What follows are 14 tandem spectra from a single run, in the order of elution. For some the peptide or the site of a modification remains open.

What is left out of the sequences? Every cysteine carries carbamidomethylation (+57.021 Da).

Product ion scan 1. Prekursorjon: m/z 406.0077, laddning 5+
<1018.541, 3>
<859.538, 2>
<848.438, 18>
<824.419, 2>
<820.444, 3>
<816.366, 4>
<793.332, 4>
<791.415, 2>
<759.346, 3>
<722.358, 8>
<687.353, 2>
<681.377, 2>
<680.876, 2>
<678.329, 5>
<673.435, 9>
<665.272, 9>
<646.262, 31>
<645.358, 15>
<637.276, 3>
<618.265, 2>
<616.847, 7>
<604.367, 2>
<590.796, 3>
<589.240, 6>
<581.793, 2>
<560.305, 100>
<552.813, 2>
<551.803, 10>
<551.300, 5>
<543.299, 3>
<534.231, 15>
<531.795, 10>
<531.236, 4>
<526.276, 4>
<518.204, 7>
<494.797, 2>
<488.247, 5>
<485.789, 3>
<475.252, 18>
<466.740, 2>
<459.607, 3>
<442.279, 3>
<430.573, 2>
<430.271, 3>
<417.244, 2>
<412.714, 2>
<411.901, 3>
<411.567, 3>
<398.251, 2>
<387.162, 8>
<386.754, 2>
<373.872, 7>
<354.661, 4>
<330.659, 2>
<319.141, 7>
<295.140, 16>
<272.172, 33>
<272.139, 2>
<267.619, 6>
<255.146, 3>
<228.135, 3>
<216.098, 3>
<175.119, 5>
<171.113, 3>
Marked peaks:
- internal-GL, 171.11
- y1, 175.12
- internal-GLG, 228.14
- y2-NH3, 255.15
- b4²⁺, 267.62
- y2, 272.17
- y10³⁺, 373.87
- internal-DRD, 387.16
- internal-GLAR, 398.25
- y11³⁺, 411.57
- y11³⁺ iso1, 411.90
- y12³⁺, 430.57
- y8-NH3²⁺, 466.74
- y8²⁺, 475.25
- y4, 488.25
- internal-DRDM, 518.20
- y9²⁺, 531.80
- b4, 534.23
- y10-H2O²⁺, 551.30
- y10-H2O²⁺ iso1, 551.80
- y10²⁺, 560.31
- y11²⁺, 616.85
- a5, 637.28
- y12²⁺, 645.36
- b5, 665.27
- y13²⁺, 680.88
- y13²⁺ iso1, 681.38
- y6, 722.36
- b7, 793.33
First choice: FDRDMAGLGLARPHSEPR selected as M+1, 0.99
PTMs: none
Formula: C86H137N29O26S
Intensity explained: 65%
Backbone bonds with an ion: 11 of 17

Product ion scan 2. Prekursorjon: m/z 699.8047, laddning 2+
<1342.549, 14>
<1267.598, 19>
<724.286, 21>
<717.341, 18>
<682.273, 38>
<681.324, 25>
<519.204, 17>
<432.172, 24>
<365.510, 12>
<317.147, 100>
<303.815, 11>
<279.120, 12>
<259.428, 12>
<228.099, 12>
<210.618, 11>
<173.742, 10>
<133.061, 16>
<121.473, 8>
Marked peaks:
- y1, 133.06
- b3-H2O, 228.10
- y3, 317.15
- y4, 432.17
- y5, 519.20
- y6, 682.27
- b8, 717.34
First choice: GSTISGDVYSDPSN, 0.90
PTMs: none
Formula: C57H87N15O26
Intensity explained: 59%
Backbone bonds with an ion: 5 of 13

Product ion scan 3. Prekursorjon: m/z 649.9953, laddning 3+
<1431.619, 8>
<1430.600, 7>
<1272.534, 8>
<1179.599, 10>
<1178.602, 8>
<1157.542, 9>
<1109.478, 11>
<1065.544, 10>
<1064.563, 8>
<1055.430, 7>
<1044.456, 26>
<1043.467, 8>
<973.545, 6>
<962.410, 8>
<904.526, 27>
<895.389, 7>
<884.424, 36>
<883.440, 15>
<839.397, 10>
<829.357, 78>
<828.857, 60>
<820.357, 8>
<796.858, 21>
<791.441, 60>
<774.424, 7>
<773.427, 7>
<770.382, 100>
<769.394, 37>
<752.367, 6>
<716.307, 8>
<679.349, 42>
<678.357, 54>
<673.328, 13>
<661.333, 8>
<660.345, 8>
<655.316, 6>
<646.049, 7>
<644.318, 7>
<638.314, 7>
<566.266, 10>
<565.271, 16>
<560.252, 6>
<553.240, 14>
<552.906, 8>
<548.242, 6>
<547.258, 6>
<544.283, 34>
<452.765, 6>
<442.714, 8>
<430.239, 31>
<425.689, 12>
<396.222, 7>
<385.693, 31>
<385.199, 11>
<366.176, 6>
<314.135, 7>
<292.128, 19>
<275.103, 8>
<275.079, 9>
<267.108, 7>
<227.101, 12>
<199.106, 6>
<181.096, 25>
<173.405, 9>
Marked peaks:
- internal-PT-H2O, 181.10
- internal-PT, 199.11
- internal-PQ[+0.9840], 227.10
- b2, 267.11
- internal-CN, 275.08
- b3, 366.18
- y7²⁺, 385.69
- b7²⁺, 396.22
- y4, 430.24
- y8²⁺, 442.71
- b8²⁺, 452.77
- y5, 544.28
- b5-H2O, 547.26
- b5-NH3, 548.24
- b5, 565.27
- parent-NH3³⁺, 644.32
- y6-H2O, 655.32
- b6-H2O, 660.35
- b6-NH3, 661.33
- y6, 673.33
- b6, 678.36
- y7-H2O, 752.37
- y7, 770.38
- b7-H2O, 773.43
- b7-NH3, 774.42
- b7, 791.44
- y8, 884.42
- b8, 904.53
- y9, 1044.46
- b9, 1064.56
- y10, 1157.54
- b10, 1178.60
- b10 iso1, 1179.60
First choice: EHVQAIILCNPQ[+0.9840]NPTGR, 0.98
PTMs: deamidation on Q12
Formula: C82H134N26O27S
Intensity explained: 56%
Backbone bonds with an ion: 11 of 16

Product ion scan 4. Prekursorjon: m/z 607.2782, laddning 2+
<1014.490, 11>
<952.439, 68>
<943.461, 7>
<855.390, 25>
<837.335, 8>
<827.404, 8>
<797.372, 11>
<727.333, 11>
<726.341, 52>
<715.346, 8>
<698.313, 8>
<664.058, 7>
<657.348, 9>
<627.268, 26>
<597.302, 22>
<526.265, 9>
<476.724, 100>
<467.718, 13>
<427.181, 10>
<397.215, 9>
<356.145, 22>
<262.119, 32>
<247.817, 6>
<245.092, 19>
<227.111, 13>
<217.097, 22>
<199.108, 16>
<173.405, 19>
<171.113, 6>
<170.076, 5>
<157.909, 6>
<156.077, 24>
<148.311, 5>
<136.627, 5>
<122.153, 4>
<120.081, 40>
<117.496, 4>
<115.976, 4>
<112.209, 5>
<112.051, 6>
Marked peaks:
- imm(F), 120.08
- y1, 156.08
- internal-AV, 171.11
- y2, 227.11
- b2-NH3, 245.09
- b2, 262.12
- internal-PEE, 356.15
- y4, 397.22
- internal-PEEA, 427.18
- y9-H2O²⁺, 467.72
- y9²⁺, 476.72
- y5, 526.27
- y6, 597.30
- internal-PEEAEA, 627.27
- y7, 726.34
- y8, 855.39
- y9, 952.44
First choice: FNPEEAEAVAH, 0.99
PTMs: none
Formula: C53H76N14O19
Intensity explained: 71%
Backbone bonds with an ion: 8 of 10

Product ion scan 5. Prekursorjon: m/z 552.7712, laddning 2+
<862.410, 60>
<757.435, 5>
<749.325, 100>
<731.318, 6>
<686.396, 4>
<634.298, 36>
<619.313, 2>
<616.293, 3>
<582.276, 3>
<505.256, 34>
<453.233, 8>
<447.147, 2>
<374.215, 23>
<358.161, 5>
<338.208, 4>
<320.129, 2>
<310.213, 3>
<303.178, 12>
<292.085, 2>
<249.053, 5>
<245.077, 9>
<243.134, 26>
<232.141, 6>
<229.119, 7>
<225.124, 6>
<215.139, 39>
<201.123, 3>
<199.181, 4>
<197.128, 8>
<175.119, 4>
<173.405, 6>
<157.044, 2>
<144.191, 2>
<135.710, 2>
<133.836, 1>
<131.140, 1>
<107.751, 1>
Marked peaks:
- y1, 175.12
- internal-ID-CO, 201.12
- a2, 215.14
- b2-H2O, 225.12
- internal-ID, 229.12
- y2, 232.14
- b2, 243.13
- internal-DE, 245.08
- y3, 303.18
- b3-H2O, 338.21
- internal-IDE, 358.16
- y4, 374.22
- b4-H2O, 453.23
- y5, 505.26
- b5-H2O, 582.28
- y6-H2O, 616.29
- y6, 634.30
- y7, 749.33
- y8, 862.41
First choice: ELIDEMAAGR, 0.99
PTMs: none
Formula: C45H77N13O17S
Intensity explained: 87%
Backbone bonds with an ion: 8 of 9

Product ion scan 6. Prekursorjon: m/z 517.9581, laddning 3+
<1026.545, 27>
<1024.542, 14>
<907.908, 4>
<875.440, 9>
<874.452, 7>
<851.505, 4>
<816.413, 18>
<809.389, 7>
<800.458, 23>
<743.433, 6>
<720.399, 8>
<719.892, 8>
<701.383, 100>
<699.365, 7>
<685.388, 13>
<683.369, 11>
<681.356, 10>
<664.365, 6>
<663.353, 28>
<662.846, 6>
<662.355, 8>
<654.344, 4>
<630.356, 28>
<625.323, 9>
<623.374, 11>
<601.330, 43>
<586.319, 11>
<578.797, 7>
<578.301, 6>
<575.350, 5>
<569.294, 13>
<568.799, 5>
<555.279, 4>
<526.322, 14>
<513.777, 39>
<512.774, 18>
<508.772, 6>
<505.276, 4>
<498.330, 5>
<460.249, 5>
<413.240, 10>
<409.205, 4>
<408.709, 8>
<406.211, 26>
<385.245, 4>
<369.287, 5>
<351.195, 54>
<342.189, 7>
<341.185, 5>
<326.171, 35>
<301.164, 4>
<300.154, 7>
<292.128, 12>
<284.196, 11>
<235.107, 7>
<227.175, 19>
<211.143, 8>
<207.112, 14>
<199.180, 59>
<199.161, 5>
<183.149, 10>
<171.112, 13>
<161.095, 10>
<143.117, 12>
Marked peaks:
- internal-LG-CO, 143.12
- internal-LG, 171.11
- internal-PI-CO, 183.15
- a2, 199.18
- internal-PI, 211.14
- b2, 227.18
- b3, 284.20
- internal-GLE, 300.15
- internal-PID, 326.17
- y6-H2O²⁺, 342.19
- y6²⁺, 351.20
- y7²⁺, 408.71
- internal-LGLE, 413.24
- a5, 498.33
- y9²⁺, 513.78
- b5, 526.32
- internal-PP[+15.9949]KSE, 555.28
- y10-H2O²⁺, 569.29
- y10²⁺, 578.30
- y5-H2O, 586.32
- b6, 623.37
- y12-H2O²⁺, 654.34
- y12²⁺, 663.35
- internal-PIDPP[+15.9949]K, 664.37
- y6-H2O, 683.37
- y6, 701.38
- y13²⁺, 719.89
- y13²⁺ iso1, 720.40
- y7, 816.41
- y9, 1026.55
First choice: LLGLEPIDPP[+15.9949]KSEK, 0.65; LLGLEPIDP[+15.9949]PKSEK, 0.05
The site of the modification is ambiguous.

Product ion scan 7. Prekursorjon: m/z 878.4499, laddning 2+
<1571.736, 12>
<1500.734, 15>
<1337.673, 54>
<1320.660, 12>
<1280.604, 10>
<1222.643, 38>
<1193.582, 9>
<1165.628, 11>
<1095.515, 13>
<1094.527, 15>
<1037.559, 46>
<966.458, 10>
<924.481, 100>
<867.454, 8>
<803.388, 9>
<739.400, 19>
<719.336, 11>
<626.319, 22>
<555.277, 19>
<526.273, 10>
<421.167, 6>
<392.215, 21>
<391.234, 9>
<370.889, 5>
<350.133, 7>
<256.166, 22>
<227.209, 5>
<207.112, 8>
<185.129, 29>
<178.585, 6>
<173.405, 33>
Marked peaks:
- b2, 185.13
- b3, 256.17
- internal-AYD, 350.13
- y4, 392.22
- y5, 555.28
- y6, 626.32
- b7, 719.34
- y7, 739.40
- y8, 867.45
- y9, 924.48
- y10, 1037.56
- y11, 1165.63
- y12, 1222.64
- y13, 1337.67
- y14, 1500.73
First choice: IAAYDGQIGQLAYSASK, 0.99
PTMs: none
Formula: C78H122N20O26
Intensity explained: 71%
Backbone bonds with an ion: 12 of 16

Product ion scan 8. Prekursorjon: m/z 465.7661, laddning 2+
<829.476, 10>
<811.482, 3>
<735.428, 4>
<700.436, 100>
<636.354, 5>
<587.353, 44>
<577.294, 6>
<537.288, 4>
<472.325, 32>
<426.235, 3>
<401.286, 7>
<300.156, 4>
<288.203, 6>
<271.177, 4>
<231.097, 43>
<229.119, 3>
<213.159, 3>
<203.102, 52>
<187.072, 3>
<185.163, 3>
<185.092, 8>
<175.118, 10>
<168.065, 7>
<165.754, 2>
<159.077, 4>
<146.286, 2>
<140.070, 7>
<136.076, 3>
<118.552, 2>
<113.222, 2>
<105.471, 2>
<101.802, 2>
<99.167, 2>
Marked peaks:
- internal-N[+0.9840]A-CO, 159.08
- y1, 175.12
- internal-N[+0.9840]A, 187.07
- a2, 203.10
- internal-LN[+0.9840], 229.12
- b2, 231.10
- y2-NH3, 271.18
- y2, 288.20
- internal-LN[+0.9840]A, 300.16
- y3, 401.29
- y4, 472.33
- y5, 587.35
- y6, 700.44
- y7, 829.48
First choice: TELN[+0.9840]AILR, 0.99
PTMs: deamidation on N4
Formula: C40H71N11O14
Intensity explained: 83%
Backbone bonds with an ion: 7 of 7

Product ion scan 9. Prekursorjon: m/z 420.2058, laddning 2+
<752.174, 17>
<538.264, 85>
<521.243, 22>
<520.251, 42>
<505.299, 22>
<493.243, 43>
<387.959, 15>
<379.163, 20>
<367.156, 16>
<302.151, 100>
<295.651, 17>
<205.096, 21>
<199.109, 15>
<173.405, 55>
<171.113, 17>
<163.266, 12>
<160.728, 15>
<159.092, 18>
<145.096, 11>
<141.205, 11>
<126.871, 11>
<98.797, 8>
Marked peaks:
- imm(W), 159.09
- a2, 171.11
- b2, 199.11
- y1, 205.10
- y2, 302.15
- b6-H2O, 520.25
- b6-NH3, 521.24
- b6, 538.26
First choice: TPAGPNPW, 0.45

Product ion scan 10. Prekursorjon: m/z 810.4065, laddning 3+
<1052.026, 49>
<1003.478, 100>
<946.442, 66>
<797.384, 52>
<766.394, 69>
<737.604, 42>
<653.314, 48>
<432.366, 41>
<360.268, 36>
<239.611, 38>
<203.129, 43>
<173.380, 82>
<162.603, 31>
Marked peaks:
- y15²⁺, 766.39
- y8, 946.44
- y9, 1003.48
First choice: LALEDADAVITSGGLGPTQ[+0.9840]DDITR, 0.55

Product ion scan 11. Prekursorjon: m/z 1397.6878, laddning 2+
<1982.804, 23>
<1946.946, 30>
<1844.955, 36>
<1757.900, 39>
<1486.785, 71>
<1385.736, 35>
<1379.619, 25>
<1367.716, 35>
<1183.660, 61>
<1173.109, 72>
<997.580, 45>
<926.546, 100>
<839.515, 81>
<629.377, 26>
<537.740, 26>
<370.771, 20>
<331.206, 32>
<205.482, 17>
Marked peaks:
- y3, 331.21
- y6, 629.38
- y8, 839.52
- y9, 926.55
- y10, 997.58
- y23²⁺, 1173.11
- y11, 1183.66
- y12-H2O, 1367.72
- y12, 1385.74
- y13, 1486.79
- y16, 1757.90
- y17, 1844.96
First choice: SSSTSPSGSATSGTITW[+15.9949]WASPIAQVGVR, 0.40

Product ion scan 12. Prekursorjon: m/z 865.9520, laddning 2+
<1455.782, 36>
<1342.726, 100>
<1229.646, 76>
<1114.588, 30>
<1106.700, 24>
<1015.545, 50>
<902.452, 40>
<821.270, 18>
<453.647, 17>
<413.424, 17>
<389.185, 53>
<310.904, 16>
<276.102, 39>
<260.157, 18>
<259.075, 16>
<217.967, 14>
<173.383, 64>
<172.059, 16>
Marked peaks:
- b2-NH3, 259.08
- b2, 276.10
- b3, 389.19
- y8, 902.45
- y9, 1015.55
- y11, 1229.65
- y12, 1342.73
- y13, 1455.78
First choice: M[+15.9949]QIIDVIEQ[+0.9840]TISAPR, 0.75

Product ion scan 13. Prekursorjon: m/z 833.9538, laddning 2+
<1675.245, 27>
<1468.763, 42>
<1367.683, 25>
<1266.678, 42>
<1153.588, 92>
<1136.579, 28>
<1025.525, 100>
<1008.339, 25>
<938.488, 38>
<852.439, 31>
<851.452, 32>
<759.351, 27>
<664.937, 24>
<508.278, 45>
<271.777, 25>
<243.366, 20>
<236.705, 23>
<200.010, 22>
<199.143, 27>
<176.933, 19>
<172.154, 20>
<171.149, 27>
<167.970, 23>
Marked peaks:
- a2, 171.15
- b2, 199.14
- y7, 851.45
- y8, 938.49
- y9, 1025.53
- y10-NH3, 1136.58
- y10, 1153.59
- y11, 1266.68
- y13, 1468.76
First choice: VVTTLQSSLQQTAYK, 0.90
PTMs: none
Formula: C73H123N19O25
Intensity explained: 55%
Backbone bonds with an ion: 6 of 14

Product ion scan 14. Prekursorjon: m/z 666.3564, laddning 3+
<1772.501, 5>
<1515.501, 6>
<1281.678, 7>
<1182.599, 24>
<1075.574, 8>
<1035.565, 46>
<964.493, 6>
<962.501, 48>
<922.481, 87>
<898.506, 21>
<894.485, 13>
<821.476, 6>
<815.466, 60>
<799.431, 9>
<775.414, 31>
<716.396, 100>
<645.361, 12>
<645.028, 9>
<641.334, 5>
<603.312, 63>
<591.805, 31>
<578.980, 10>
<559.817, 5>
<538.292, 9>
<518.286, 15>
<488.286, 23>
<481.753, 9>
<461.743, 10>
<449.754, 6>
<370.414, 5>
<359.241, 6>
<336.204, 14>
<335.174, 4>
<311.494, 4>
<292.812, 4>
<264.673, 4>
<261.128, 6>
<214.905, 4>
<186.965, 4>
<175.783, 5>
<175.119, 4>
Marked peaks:
- y1, 175.12
- internal-LM[+15.9949], 261.13
- b3, 336.20
- y3, 359.24
- y8-CH4SO²⁺, 449.75
- b9²⁺, 461.74
- y8²⁺, 481.75
- y4, 488.29
- b10²⁺, 518.29
- y9²⁺, 538.29
- b11²⁺, 591.81
- y5, 603.31
- b12²⁺, 641.33
- parent-CH4SO³⁺, 645.03
- parent-CH4SO³⁺ iso1, 645.36
- y6, 716.40
- b8, 775.41
- y7, 815.47
- a9, 894.49
- y8-CH4SO, 898.51
- b9, 922.48
- y8, 962.50
- b10, 1035.57
- y9, 1075.57
- b11, 1182.60
- b12, 1281.68
First choice: VVHPVDAGFLM[+15.9949]VLDEALR, 0.99
PTMs: oxidation on M11
Formula: C90H145N23O26S
Intensity explained: 89%
Backbone bonds with an ion: 10 of 17

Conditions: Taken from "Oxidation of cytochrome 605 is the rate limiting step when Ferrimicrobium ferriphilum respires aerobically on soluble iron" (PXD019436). The sample was prepared from Ferrimicrobium acidiphilum DSM 19497. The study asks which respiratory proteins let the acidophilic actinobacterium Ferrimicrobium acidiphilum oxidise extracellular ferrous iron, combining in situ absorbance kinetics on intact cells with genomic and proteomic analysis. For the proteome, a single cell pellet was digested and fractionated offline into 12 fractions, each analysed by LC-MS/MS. Protease for the digest: trypsin. Instrument: Orbitrap Fusion; fragmentation: HCD.